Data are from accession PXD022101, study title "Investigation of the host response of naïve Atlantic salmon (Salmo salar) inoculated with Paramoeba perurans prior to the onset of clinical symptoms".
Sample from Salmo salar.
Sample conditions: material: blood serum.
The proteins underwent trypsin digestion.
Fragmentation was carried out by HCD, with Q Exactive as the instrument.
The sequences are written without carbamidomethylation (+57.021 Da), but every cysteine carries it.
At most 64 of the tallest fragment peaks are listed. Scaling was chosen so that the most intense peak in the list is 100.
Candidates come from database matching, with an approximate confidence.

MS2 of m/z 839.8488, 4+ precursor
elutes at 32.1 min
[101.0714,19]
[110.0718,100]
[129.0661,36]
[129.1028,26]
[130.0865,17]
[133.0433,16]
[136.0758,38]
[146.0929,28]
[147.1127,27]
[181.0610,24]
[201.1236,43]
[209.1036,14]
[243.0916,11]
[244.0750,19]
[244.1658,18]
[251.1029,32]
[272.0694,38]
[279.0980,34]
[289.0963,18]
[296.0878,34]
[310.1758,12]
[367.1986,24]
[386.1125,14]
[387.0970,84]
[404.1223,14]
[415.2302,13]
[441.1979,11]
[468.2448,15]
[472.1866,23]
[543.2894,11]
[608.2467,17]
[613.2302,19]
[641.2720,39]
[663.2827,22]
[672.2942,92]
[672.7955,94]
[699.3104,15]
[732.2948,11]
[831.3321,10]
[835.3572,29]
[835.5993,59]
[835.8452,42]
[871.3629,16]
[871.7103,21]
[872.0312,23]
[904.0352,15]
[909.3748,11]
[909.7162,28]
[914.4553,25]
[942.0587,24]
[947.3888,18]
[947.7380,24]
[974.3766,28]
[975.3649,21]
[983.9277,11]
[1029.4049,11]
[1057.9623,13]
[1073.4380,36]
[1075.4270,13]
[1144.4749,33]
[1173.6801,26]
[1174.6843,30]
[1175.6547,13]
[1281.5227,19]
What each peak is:
101.07  a1
110.07  immonium H
129.10  y1-H2O
130.09  y1-NH3
133.04  immonium C(cam)
136.08  immonium Y
147.11  y1
209.10  int HA
272.07  b2-NH3
289.10  b2
310.18  y2
367.20  y3
386.11  b3-H2O
387.10  b3-NH3
404.12  b3
468.24  y4
613.23  b5-H2O
641.27  y11^2+
699.31  y6
732.29  y13-NH3^2+
835.36  p-H2O^4+
835.60  p-NH3^4+
835.85  p-NH3^4+ isotope
871.36  y23^3+
909.37  y24^3+
909.72  y24^3+ isotope
947.39  y25^3+
974.38  y8
983.93  y17^2+
1029.40  b18-H2O^2+
1073.44  y9
1144.47  y10
1281.52  y11
Peptide: QCDINNGGCSHFCVLNAQHAVCDCATGYK (firm, 99%)
Modified residues: only the fixed ones
Elemental formula: C135H206N44O47S5
Theoretical neutral mass: 3355.3686 Da
Intensity explained: 52%
Bonds covered: 15 of 28
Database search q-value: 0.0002
From protein: Coagulation factor IX (f9b, A0A1S3RIB5)
Location: 130-158
Taxon: Salmo salar
Observed mass: 3355.366 Da